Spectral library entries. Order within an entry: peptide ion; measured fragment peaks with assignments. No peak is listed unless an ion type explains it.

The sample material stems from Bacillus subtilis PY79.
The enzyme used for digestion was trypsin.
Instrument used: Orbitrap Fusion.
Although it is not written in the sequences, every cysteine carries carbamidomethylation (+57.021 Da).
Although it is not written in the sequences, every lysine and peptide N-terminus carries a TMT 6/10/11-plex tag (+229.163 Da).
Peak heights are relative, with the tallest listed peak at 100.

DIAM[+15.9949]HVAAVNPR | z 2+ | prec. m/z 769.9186
737.922,100.0 <p-CH4SO²⁺>
345.198,63.9 <b1>
529.320,39.3 <b3>
1130.644,38.3 <y11-CH4SO>
612.357,37.7 <b4-CH4SO>
1017.561,36.5 <y10-CH4SO>
990.556,35.7 <b8-CH4SO>
863.486,34.9 <y8>
848.485,33.6 <b6-CH4SO>
430.287,33.1 <a2>
458.283,29.3 <b2>
946.523,25.1 <y9-CH4SO>
627.359,22.4 <y6>
749.416,22.3 <b5-CH4SO>
255.146,20.4 <y2-NH3>
726.428,19.6 <y7>
272.172,19.2 <y2>
230.171,19.0 <intact tag>
369.189,16.5 <y3-NH3>
919.519,12.6 <b7-CH4SO>
110.071,12.3 <immonium H>
983.523,10.6 <b7>
676.356,8.8 <b4>
317.203,6.3 <a1>
175.119,6.3 <y1>
556.321,5.9 <y5>
846.460,5.4 <y8-NH3>
485.285,5.0 <y4>
501.325,4.9 <a3>
813.415,4.9 <b5>
456.745,4.8 <b6²⁺>
1203.669,4.8 <b10-CH4SO>
1089.625,4.7 <b9-CH4SO>
386.216,4.6 <y3>
379.210,2.9 <HVAA internal>
527.782,2.4 <b8²⁺>
158.093,2.4 <y1-NH3>
Reliability: 0.99

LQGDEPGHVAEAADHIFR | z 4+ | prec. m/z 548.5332
643.364,100.0 <b4>
230.171,91.7 <intact tag>
110.072,85.7 <immonium H>
572.333,80.7 <y4>
1029.514,64.9 <y9>
772.406,59.7 <b5>
926.481,54.8 <b7>
1063.538,50.2 <b8>
829.435,48.9 <y7>
435.273,45.5 <y3>
1035.545,32.2 <a8>
958.477,28.7 <y8>
322.189,28.6 <y2>
758.397,26.4 <y6>
175.120,24.2 <y1>
687.360,23.4 <y5>
102.055,22.0 <immonium E>
1128.583,21.7 <y10>
343.256,19.9 <b1>
1362.690,19.5 <b11>
471.315,19.3 <b2>
120.081,18.4 <immonium F>
744.411,17.9 <a5>
1265.643,17.1 <y11>
1162.610,16.8 <b9>
1233.648,14.3 <b10>
101.071,12.5 <immonium Q>
292.142,11.4 <PGH internal>
528.336,11.1 <b3>
1619.791,10.5 <b14>
272.125,9.7 <AEA internal>
1433.728,9.0 <b12>
344.184,6.9 <y5²⁺>
300.157,6.7 <VAE internal>
315.260,6.4 <a1>
1011.504,6.3 <y9-H2O>
Reliability: 0.99

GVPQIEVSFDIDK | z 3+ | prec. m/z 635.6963
611.373,100.0 <b4>
386.261,46.7 <b2>
376.277,45.8 <y1>
853.500,40.1 <b6>
491.304,34.9 <y2>
724.457,30.2 <b5>
719.415,28.0 <y4>
230.171,26.9 <intact tag>
604.388,24.9 <y3>
953.516,18.8 <y6>
120.081,14.2 <immonium F>
866.484,13.2 <y5>
1035.558,13.0 <y7-NH3>
583.378,11.6 <a4>
358.266,9.4 <a2>
696.463,8.6 <a5>
1021.589,7.8 <b8-H2O>
207.113,7.2 <SF-CO internal>
226.119,7.0 <PQ internal>
1052.584,6.0 <y7>
825.505,6.0 <a6>
350.136,5.7 <SFD internal>
243.135,5.0 <IE internal>
201.124,4.8 <EV-CO internal>
483.314,4.8 <b3>
235.108,4.3 <SF internal>
287.192,4.1 <b1>
952.568,3.9 <b7>
102.055,3.4 <immonium E>
468.247,3.1 <PQIE internal>
263.103,2.8 <FD internal>
211.108,2.5 <EV-H2O internal>
1301.693,2.4 <b10>
187.108,2.3 <VS internal>
1039.601,2.2 <b8>
935.507,2.0 <y6-H2O>
1181.627,2.0 <y8>
215.140,1.8 <IE-CO internal>
701.404,1.6 <y4-H2O>
339.204,1.5 <PQI internal>
229.119,1.5 <EV internal>
836.472,1.4 <b6-NH3>
924.575,1.2 <a7>
473.294,1.1 <y2-H2O>
Reliability: 0.99

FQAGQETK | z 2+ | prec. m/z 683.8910
230.171,100.0 <intact tag>
505.299,43.1 <b2>
377.240,36.2 <b1>
862.482,32.0 <y6>
791.449,26.4 <y5>
376.277,23.3 <y1>
349.245,22.8 <a1>
890.460,22.5 <b6>
477.325,21.6 <y2>
761.417,19.8 <b5>
576.336,18.0 <b3>
606.368,15.4 <y3>
990.544,14.1 <y7>
733.422,13.1 <a5>
633.358,12.8 <b4>
973.517,10.6 <y7-NH3>
548.342,9.4 <a3>
991.515,6.9 <b7>
675.381,5.5 <p-NH3²⁺>
972.531,3.7 <y7-H2O>
588.358,3.2 <y3-H2O>
717.401,3.1 <y4-NH3>
Reliability: 0.99

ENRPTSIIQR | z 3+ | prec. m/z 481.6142
1442.833,100.0 <p>
999.581,49.0 <a7>
814.481,41.4 <y7>
1027.578,30.6 <b7>
914.494,26.4 <b6>
175.119,24.0 <y1>
616.380,21.3 <y5>
230.171,19.4 <intact tag>
1084.625,19.4 <y9>
612.332,19.0 <b3-NH3>
1112.664,15.8 <a8>
717.427,15.7 <y6>
1140.658,13.9 <b8>
629.360,12.3 <b3>
601.363,11.4 <a3>
359.214,11.0 <b1>
416.263,10.9 <y3>
886.501,10.9 <a6>
473.257,8.7 <b2>
529.347,7.6 <y4>
896.488,7.1 <b6-H2O>
286.152,6.0 <y2-NH3>
303.178,4.7 <y2>
112.087,4.6 <immonium R-NH3>
897.467,4.3 <b6-NH3>
158.093,4.3 <y1-NH3>
331.219,4.2 <a1>
796.470,3.1 <y7-H2O>
1067.598,2.9 <y9-NH3>
101.071,2.7 <immonium Q>
708.395,2.7 <b4-H2O>
797.459,2.2 <y7-NH3>
699.417,2.0 <y6-H2O>
355.197,1.8 <b4-NH3²⁺>
485.793,1.8 <y8²⁺>
1010.552,1.8 <b7-NH3>
534.306,1.8 <y9-NH3²⁺>
Reliability: 0.99

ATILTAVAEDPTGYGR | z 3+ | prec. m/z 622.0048
650.327,100.0 <y6>
711.462,67.3 <b5-H2O>
515.340,41.1 <b3>
729.473,36.6 <b5>
800.510,35.0 <b6>
628.425,30.7 <b4>
782.499,27.1 <b6-H2O>
965.434,18.6 <y9>
402.256,13.6 <b2>
894.397,10.1 <y8>
765.354,8.9 <y7>
553.275,8.6 <y5>
230.171,8.5 <intact tag>
452.227,7.1 <y4>
633.302,5.5 <y6-NH3>
487.346,5.3 <a3>
632.317,5.2 <y6-H2O>
899.578,4.9 <b7>
1064.503,4.8 <y10>
171.113,4.0 <AV internal>
175.119,3.8 <y1>
173.092,3.7 <TA internal>
772.515,3.4 <a6>
136.076,3.3 <immonium Y>
301.208,3.3 <b1>
143.118,3.2 <AV-CO internal>
201.087,3.0 <AE internal>
497.330,2.7 <b3-H2O>
232.141,2.7 <y2>
876.386,2.5 <y8-H2O>
215.114,2.1 <y2-NH3>
316.115,2.0 <AED internal>
701.478,2.0 <a5>
600.430,1.9 <a4>
435.200,1.8 <y4-NH3>
1135.539,1.8 <y11>
238.119,1.7 <PTG-H2O internal>
158.093,1.7 <y1-NH3>
395.205,1.6 <y3>
199.108,1.6 <PT internal>
256.130,1.6 <PTG internal>
378.178,1.5 <y3-NH3>
419.194,1.5 <PTGY internal>
155.082,1.3 <TA-H2O internal>
102.055,1.2 <immonium E>
384.246,1.2 <b2-H2O>
536.249,1.1 <y5-NH3>
970.617,1.1 <b8>
374.261,1.1 <a2>
748.329,1.1 <y7-NH3>
1214.686,1.0 <b10>
Reliability: 0.99